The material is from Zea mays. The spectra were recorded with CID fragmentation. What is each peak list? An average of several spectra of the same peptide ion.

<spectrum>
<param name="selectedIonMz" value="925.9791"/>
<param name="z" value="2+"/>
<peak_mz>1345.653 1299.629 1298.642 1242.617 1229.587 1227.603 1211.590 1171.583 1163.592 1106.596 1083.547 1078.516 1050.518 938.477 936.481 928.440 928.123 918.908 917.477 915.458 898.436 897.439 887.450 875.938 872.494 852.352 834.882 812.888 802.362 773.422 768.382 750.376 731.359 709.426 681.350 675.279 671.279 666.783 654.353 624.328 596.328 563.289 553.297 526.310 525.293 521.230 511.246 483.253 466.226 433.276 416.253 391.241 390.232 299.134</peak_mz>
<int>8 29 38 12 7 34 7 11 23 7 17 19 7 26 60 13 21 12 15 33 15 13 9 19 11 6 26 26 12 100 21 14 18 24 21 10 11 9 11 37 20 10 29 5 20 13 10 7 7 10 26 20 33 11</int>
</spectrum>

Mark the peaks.
y4	416.253
y5	563.289
y7	773.422
y8	936.481
y9	1083.547
y11	1227.603
y12	1298.642
y13 2+	731.359
y14 2+	812.888
b3	390.232
b4	553.297
b5	624.328
b6	681.350
b7	768.382
b8	915.458
b9	1078.516
y7-CH4SO	709.426
y8-CH4SO	872.494
y10-CH4SO	1106.596
y11-CH4SO	1163.592
b7-H2O	750.376
b8-H2O	897.439
a4	525.293
a5	596.328
a8	887.450
a9	1050.518
LYYA internal	511.246
YPIM[Oxidation] internal	521.230
y12 isotope	1299.629

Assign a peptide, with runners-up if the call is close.
LLYYAGSFYPIM[Oxidation]GALR
Est. probability: 99%
Lower-ranked matches: none

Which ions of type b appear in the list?
b3, b4, b5, b6, b7, b8 and b9.

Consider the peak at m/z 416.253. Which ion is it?
At m/z 416.253: y4, corresponding to the last 4 residues (GALR), charge 1+.

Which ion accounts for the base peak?
The ion y7 gives the peak at m/z 773.422; it corresponds to the last 7 residues (PIMGALR), charge 1+.

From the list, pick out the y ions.
y4, y5, y7, y8, y9, y11, y12, y13 and y14.